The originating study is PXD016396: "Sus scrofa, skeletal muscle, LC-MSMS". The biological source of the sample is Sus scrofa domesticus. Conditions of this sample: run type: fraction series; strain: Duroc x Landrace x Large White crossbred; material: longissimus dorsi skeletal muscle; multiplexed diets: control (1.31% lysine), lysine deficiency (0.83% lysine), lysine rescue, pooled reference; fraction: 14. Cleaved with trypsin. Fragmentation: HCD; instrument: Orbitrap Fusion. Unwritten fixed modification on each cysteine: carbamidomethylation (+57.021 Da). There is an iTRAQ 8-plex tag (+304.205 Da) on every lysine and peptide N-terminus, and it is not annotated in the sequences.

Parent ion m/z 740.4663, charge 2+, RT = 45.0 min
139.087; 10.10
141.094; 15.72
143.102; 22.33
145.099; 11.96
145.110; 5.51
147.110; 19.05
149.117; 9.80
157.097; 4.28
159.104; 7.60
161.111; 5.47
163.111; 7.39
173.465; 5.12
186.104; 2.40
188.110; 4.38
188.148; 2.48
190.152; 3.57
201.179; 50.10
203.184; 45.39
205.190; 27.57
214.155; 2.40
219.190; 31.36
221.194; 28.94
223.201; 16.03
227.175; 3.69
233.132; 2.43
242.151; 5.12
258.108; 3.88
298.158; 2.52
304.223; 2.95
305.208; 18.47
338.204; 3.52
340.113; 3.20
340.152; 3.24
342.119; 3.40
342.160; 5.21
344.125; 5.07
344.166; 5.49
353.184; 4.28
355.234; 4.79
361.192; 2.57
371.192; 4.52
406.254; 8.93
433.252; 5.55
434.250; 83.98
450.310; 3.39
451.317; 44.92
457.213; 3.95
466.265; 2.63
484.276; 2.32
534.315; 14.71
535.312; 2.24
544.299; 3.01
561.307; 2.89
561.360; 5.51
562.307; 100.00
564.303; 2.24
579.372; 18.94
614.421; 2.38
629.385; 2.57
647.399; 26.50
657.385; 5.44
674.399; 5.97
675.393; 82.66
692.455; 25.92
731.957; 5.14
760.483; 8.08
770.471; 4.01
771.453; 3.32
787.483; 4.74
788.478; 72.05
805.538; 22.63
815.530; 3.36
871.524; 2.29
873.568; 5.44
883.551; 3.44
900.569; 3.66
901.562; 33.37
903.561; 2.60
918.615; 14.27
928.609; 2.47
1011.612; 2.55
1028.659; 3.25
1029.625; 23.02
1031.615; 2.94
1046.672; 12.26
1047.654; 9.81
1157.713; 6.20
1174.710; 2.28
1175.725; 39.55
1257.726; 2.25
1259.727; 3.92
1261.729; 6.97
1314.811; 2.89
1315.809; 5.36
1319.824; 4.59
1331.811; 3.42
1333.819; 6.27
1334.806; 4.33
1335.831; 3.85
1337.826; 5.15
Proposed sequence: EQILLQK (0.99)
Theoretical neutral mass: 1478.9282 Da
Intensity explained: 53%
Bond coverage: 6 of 6
Source protein: Actinin alpha 2 (ACTN2, A0A8D1QD64)
Protein's organism: Sus scrofa
Interpreted peaks: [(227.175, "internal IL"), (305.208, "cleaved tag"), (406.254, "a1"), (434.250, "b1"), (451.317, "y1"), (534.315, "a2"), (544.299, "b2-H2O"), (561.360, "y2-H2O"), (562.307, "b2"), (579.372, "y2"), (647.399, "a3"), (657.385, "b3-H2O"), (675.393, "b3"), (692.455, "y3"), (731.957, "parent-NH3++"), (760.483, "a4"), (770.471, "b4-H2O"), (771.453, "b4-NH3"), (788.478, "b4"), (805.538, "y4"), (873.568, "a5"), (883.551, "b5-H2O"), (901.562, "b5"), (918.615, "y5"), (1011.612, "b6-H2O"), (1029.625, "b6"), (1046.672, "y6")]